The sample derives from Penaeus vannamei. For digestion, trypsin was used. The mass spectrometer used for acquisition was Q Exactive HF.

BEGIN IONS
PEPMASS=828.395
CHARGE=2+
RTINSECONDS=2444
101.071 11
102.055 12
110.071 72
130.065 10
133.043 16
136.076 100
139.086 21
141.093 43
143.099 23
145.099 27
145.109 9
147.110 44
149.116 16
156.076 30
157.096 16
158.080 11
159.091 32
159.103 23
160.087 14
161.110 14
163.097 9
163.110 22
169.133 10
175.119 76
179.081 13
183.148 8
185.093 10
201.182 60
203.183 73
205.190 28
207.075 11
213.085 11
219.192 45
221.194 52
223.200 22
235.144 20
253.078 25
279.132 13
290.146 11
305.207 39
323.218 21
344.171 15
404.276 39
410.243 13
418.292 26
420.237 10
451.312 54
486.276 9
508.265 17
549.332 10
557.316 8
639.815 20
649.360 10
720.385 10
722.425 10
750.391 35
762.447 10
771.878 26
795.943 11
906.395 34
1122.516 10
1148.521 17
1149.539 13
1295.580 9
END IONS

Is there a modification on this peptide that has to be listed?
None to report.

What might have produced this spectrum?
{"VYDREQDIEFWR": "99%"}

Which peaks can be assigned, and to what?
101.07 is immonium Q, 102.06 is immonium E, 136.08 is immonium Y, 159.09 is immonium W, 175.12 is y1, 235.14 is a2, 344.17 is y2-NH3, 508.27 is y3, 639.82 is y9²⁺, 750.39 is y5, 906.40 is b7, 1122.52 is y8, 1148.52 is b9, 1295.58 is b10

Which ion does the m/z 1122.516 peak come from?
You are looking at y8 at m/z 1122.516, which corresponds to the last 8 residues (EQDIEFWR), charge 1+.

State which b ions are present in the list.
b7, b9 and b10.

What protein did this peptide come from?
JHE-like carboxylesterase 1 (C7M84_007900, A0A423TB40), residues 379 to 390; it is shared, with other genes numbering 1.

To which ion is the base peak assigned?
For m/z 136.076, the assignment is immonium Y: the immonium ion of tyrosine.